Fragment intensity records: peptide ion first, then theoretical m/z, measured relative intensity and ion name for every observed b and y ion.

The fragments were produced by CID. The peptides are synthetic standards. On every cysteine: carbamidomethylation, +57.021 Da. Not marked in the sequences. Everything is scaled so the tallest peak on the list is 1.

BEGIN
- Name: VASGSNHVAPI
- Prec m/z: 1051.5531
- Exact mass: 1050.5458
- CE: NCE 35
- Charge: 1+
# mz	relative abundance	Ion
823.406	1.000	b9
752.369	0.516	b8
653.300	0.163	b7
881.448	0.038	y9
920.458	0.017	b10
536.319	0.016	y5
794.416	0.010	y8
952.485	0.008	y10
516.241	0.006	b6
END

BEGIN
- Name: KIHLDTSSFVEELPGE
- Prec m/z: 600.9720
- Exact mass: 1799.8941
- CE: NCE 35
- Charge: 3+
# mz	relative abundance	Ion
302.135	1.000	y3
827.428	0.291	b15^2
798.917	0.217	b14^2
693.849	0.216	b12^2
564.806	0.074	b10^2
629.327	0.070	b11^2
515.272	0.058	b9^2
415.219	0.051	y4
673.304	0.043	y6
205.082	0.039	y2
772.372	0.022	y7
441.738	0.022	b8^2
544.261	0.017	y5
836.907	0.016	y15^2
398.222	0.011	b7^2
354.706	0.010	b6^2
304.182	0.010	b5^2
1128.605	0.006	b10
919.441	0.005	y8
1029.536	0.005	b9
492.329	0.005	b4
780.365	0.004	y14^2
795.436	0.004	b7
882.468	0.004	b8
708.404	0.004	b6
242.186	0.003	b2
379.245	0.003	b3
1006.473	0.003	y9
607.356	0.003	b5
1386.690	0.001	b12
1257.647	0.001	b11
1422.663	0.001	y13
1093.505	0.001	y10
END

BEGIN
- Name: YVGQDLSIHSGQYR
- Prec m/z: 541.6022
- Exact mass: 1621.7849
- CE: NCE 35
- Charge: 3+
# mz	relative abundance	Ion
680.834	1.000	y12^2
263.139	0.071	b2
530.780	0.037	y9^2
588.294	0.018	y10^2
474.238	0.015	y8^2
610.294	0.011	y5
563.246	0.008	b5
523.262	0.006	y4
374.180	0.006	y6^2
747.353	0.006	y6
430.722	0.005	y7^2
448.219	0.005	b4
507.256	0.004	b9^2
676.330	0.003	b6
320.160	0.003	b3
579.283	0.003	b11^2
947.469	0.002	y8
338.182	0.002	y2
466.241	0.002	y3
860.437	0.001	y7
763.362	0.001	b7
1175.580	0.001	y10
876.446	0.001	b8
724.844	0.001	b13^2
175.119	0.001	y1
1060.553	0.001	y9
233.624	0.001	y3^2
1013.505	0.001	b9
1285.617	0.001	b12
305.651	0.001	y5^2
END

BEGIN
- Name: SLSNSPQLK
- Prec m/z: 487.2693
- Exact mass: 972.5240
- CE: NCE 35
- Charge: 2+
# mz	relative abundance	Ion
773.415	1.000	y7
201.123	0.273	b2
572.340	0.126	y5
686.383	0.122	y6
387.211	0.080	y7^2
827.426	0.066	b8
288.155	0.055	b3
260.197	0.042	y2
402.198	0.033	b4
443.753	0.027	y8^2
147.113	0.022	y1
714.342	0.019	b7
388.255	0.011	y3
243.158	0.005	y4^2
586.283	0.003	b6
886.499	0.001	y8
END

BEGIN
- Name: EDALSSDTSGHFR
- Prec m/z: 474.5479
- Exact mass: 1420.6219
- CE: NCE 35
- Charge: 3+
# mz	relative abundance	Ion
497.223	1.000	y9^2
453.707	0.367	y8^2
553.765	0.091	y10^2
410.191	0.046	y7^2
589.283	0.044	y11^2
603.262	0.041	b6
603.300	0.041	y5
352.677	0.019	y6^2
646.797	0.009	y12^2
429.198	0.008	b4
245.077	0.007	b2
175.119	0.007	y1
459.246	0.007	y3
516.230	0.006	b5
516.268	0.006	y4
302.154	0.006	y5^2
322.187	0.005	y2
316.114	0.005	b3
258.638	0.004	y4^2
704.347	0.004	y6
819.337	0.003	b8
819.374	0.003	y7
230.127	0.001	y3^2
718.289	0.001	b7
624.262	0.001	b12^2
963.390	0.001	b10
993.438	0.001	y9
END

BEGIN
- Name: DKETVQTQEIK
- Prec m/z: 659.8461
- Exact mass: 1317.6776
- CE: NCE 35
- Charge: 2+
# mz	relative abundance	Ion
946.520	1.000	y8
1075.563	0.856	y9
602.333	0.808	y10^2
746.404	0.621	y6
845.473	0.397	y7
1059.495	0.364	b9
618.346	0.335	y5
573.288	0.271	b5
373.172	0.227	b3
1172.579	0.201	b10
260.197	0.167	y2
244.129	0.122	b2
474.219	0.106	b4
701.346	0.089	b6
517.298	0.085	y4
930.453	0.076	b8
802.394	0.052	b7
389.239	0.051	y3
538.285	0.048	y9^2
530.251	0.027	b9^2
586.793	0.018	b10^2
465.730	0.006	b8^2
401.701	0.004	b7^2
351.177	0.004	b6^2
473.764	0.003	y8^2
309.676	0.002	y5^2
423.240	0.002	y7^2
END

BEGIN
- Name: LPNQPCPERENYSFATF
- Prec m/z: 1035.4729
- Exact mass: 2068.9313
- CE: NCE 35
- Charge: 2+
# mz	relative abundance	Ion
1617.700	1.000	y13
866.891	0.779	b14^2
1498.674	0.770	b12
936.424	0.654	b8
1360.617	0.470	y11
453.246	0.405	b4
1335.611	0.371	b11
793.357	0.300	b13^2
710.329	0.264	b6
1585.706	0.260	b13
1221.568	0.255	b10
1134.521	0.252	y9
930.404	0.248	y15^2
809.354	0.211	y13^2
849.378	0.192	y7
749.841	0.191	b12^2
1092.526	0.159	b9
735.335	0.134	y6
1732.775	0.115	b14
1520.647	0.097	y12
873.383	0.097	y14^2
572.271	0.087	y5
485.239	0.069	y4
1803.812	0.066	b15
668.309	0.058	b11^2
567.764	0.044	y9^2
632.286	0.038	y10^2
807.382	0.034	b7
1745.759	0.034	y14
1263.564	0.030	y10
550.298	0.028	b5
325.187	0.024	b3
546.766	0.017	b9^2
760.827	0.016	y12^2
338.171	0.013	y3
1904.860	0.002	b16
END

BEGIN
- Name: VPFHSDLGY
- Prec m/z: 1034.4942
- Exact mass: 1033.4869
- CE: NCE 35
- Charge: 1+
# mz	relative abundance	Ion
853.420	1.000	b8
796.399	0.528	b7
691.305	0.432	y6
683.315	0.236	b6
935.426	0.182	y8
838.373	0.154	y7
481.256	0.115	b4
568.288	0.056	b5
554.246	0.015	y5
467.214	0.008	y4
344.197	0.004	b3
352.187	0.003	y3
END

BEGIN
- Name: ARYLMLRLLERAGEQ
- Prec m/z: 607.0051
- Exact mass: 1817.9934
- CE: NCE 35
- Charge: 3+
# mz	relative abundance	Ion
796.435	1.000	y13^2
592.841	0.757	y10^2
836.969	0.675	b14^2
452.763	0.346	b7^2
630.368	0.319	b10^2
714.903	0.291	y12^2
802.405	0.229	y7
915.489	0.225	y8
560.279	0.185	y5
565.847	0.178	b9^2
536.299	0.175	y9^2
658.361	0.146	y11^2
689.321	0.146	y6
635.333	0.126	b5
748.417	0.094	b6
504.293	0.079	b4
772.448	0.070	b13^2
345.164	0.056	y6^2
708.419	0.054	b11^2
391.209	0.044	b3
228.146	0.041	b2
276.119	0.040	y2
458.248	0.034	y8^2
509.305	0.034	b8^2
318.170	0.028	b5^2
333.140	0.025	y3
404.178	0.023	y4
401.706	0.017	y7^2
904.519	0.008	b7
874.485	0.007	y14^2
196.108	0.003	b3^2
1017.603	0.002	b8
1259.729	0.002	b10
1428.799	0.001	y12
1591.862	0.001	y13
END

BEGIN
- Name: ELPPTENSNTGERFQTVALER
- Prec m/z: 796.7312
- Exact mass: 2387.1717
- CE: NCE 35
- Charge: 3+
# mz	relative abundance	Ion
1073.530	1.000	y19^2
1025.003	0.599	y18^2
861.432	0.323	y15^2
925.953	0.186	y16^2
804.410	0.087	y14^2
760.894	0.070	y13^2
688.399	0.068	y6
560.317	0.068	y9^2
850.897	0.053	b15^2
653.349	0.046	y11^2
976.477	0.043	y17^2
587.351	0.042	y5
781.373	0.042	b7
488.283	0.041	y4
816.457	0.037	y7
243.134	0.027	b2
667.330	0.025	b6
963.526	0.023	y8
1083.495	0.020	b10
482.267	0.019	y8^2
1107.537	0.018	b20^2
538.287	0.014	b5
624.838	0.013	y10^2
304.162	0.012	y2
417.246	0.010	y3
340.187	0.010	b3
713.334	0.009	b13^2
868.405	0.009	b8
294.179	0.009	y5^2
901.421	0.007	b16^2
786.868	0.007	b14^2
437.239	0.006	b4
1140.517	0.005	b11
408.732	0.004	y7^2
1043.016	0.004	b19^2
1248.670	0.003	y10
1269.559	0.001	b12
END

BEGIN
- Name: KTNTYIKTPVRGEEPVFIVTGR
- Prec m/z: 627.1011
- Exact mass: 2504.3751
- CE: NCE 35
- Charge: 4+
# mz	relative abundance	Ion
907.494	1.000	b16^2
692.409	0.707	y6
432.257	0.640	y4
981.028	0.597	b17^2
545.341	0.356	y5
778.433	0.284	y14^2
809.433	0.175	b14^2
333.188	0.172	y3
605.332	0.169	b16^3
828.957	0.168	y15^2
849.483	0.116	b7
1037.570	0.114	b18^2
346.708	0.102	y6^2
725.072	0.093	b19^3
758.755	0.090	b20^3
759.418	0.090	y20^3
721.388	0.079	b6
721.404	0.079	y19^3
857.960	0.060	b15^2
608.304	0.059	b5
791.477	0.055	y7
444.769	0.053	y8^2
475.769	0.043	b8^2
888.530	0.035	y8
273.174	0.030	y5^2
232.140	0.027	y2
680.391	0.025	b12^2
893.005	0.023	y16^2
687.721	0.023	y18^3
729.907	0.023	y13^2
445.241	0.023	b4
602.322	0.022	y11^2
396.242	0.020	y7^2
317.515	0.018	b8^3
950.531	0.017	b8
552.974	0.016	y15^3
496.944	0.016	b13^3
425.245	0.016	b7^2
519.291	0.015	y14^3
633.367	0.014	y17^3
524.295	0.013	b9^2
344.193	0.012	b3
434.922	0.010	b11^3
509.290	0.010	y9^2
949.547	0.010	y17^2
216.632	0.010	y4^2
1031.078	0.008	y18^2
361.198	0.006	b6^2
1017.573	0.004	y9
230.150	0.004	b2
1081.602	0.004	y19^2
304.656	0.002	b5^2
1146.615	0.002	y10
1146.652	0.002	b10
175.119	0.001	y1
1047.583	0.001	b9
1203.637	0.001	y11
1138.624	0.001	y20^2
223.124	0.001	b4^2
1137.628	0.001	b20^2
1617.859	0.001	b14
1359.738	0.001	y12
1359.774	0.001	b12
END

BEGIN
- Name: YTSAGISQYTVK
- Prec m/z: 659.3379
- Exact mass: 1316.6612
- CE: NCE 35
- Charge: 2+
# mz	relative abundance	Ion
725.383	1.000	y6
1053.557	0.706	y10
895.488	0.622	y8
593.293	0.233	b6
527.282	0.214	y10^2
838.467	0.196	y7
966.525	0.170	y9
265.118	0.150	b2
510.292	0.138	y4
638.351	0.131	y5
347.229	0.072	y3
808.384	0.057	b8
1171.563	0.057	b11
423.187	0.055	b4
577.806	0.052	y11^2
1072.495	0.049	b10
480.209	0.047	b5
971.447	0.045	b9
1154.605	0.040	y11
680.325	0.027	b7
246.181	0.026	y2
419.737	0.021	y7^2
352.150	0.015	b3
448.248	0.009	y8^2
483.766	0.006	y9^2
363.195	0.001	y6^2
END

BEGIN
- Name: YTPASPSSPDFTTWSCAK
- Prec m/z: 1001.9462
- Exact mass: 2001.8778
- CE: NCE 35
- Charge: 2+
# mz	relative abundance	Ion
869.891	1.000	y16^2
1483.652	0.319	y13
1212.535	0.121	y10
1570.684	0.061	y14
785.846	0.052	y14^2
742.330	0.050	y13^2
520.240	0.032	b5
1299.567	0.024	y11
853.387	0.023	y7
465.213	0.019	y4
920.415	0.017	y17^2
791.357	0.017	b8
752.340	0.015	y6
1538.680	0.015	b14
651.292	0.014	y5
1738.774	0.013	y16
1386.599	0.013	y12
1352.600	0.012	b13
1251.553	0.011	b12
433.208	0.007	b4
1641.721	0.007	y15
1150.505	0.007	b11
606.771	0.006	y10^2
1115.483	0.006	y9
1856.780	0.006	b17
888.410	0.005	b9
378.181	0.005	y3
704.325	0.003	b7
1625.712	0.003	b15
1785.742	0.003	b16
650.287	0.002	y11^2
558.245	0.002	y9^2
821.364	0.002	y15^2
693.803	0.002	y12^2
617.293	0.002	b6
1839.822	0.001	y17
362.171	0.001	b3
END

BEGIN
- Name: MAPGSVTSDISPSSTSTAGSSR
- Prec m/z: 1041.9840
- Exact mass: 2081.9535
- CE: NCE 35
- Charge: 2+
# mz	relative abundance	Ion
940.945	1.000	y20^2
1124.518	0.212	y12
1540.708	0.061	y16
959.450	0.061	b10
1237.602	0.055	y13
1439.661	0.044	y15
644.307	0.040	b7
1352.629	0.033	y14
846.366	0.019	b9
665.321	0.019	y7
1037.486	0.016	y11
976.464	0.015	y21^2
766.369	0.014	y8
853.401	0.014	y9
406.204	0.013	y4
1677.764	0.011	b18
477.242	0.010	y5
1639.777	0.010	y17
578.289	0.010	y6
543.260	0.008	b6
1418.647	0.006	b15
1230.567	0.005	b13
1317.599	0.005	b14
731.339	0.004	b8
1606.726	0.004	b17
1880.883	0.004	y20
1726.809	0.003	y18
1505.679	0.003	b16
1783.830	0.003	y19
1821.817	0.003	b20
619.305	0.003	y13^2
349.183	0.002	y3
1734.785	0.002	b19
1908.849	0.002	b21
444.191	0.002	b5
1046.482	0.002	b11
1143.535	0.001	b12
357.159	0.001	b4
863.908	0.001	y18^2
892.419	0.001	y19^2
300.138	0.001	b3
820.392	0.001	y17^2
676.818	0.001	y14^2
770.858	0.001	y16^2
519.247	0.001	y11^2
1951.920	0.001	y21
END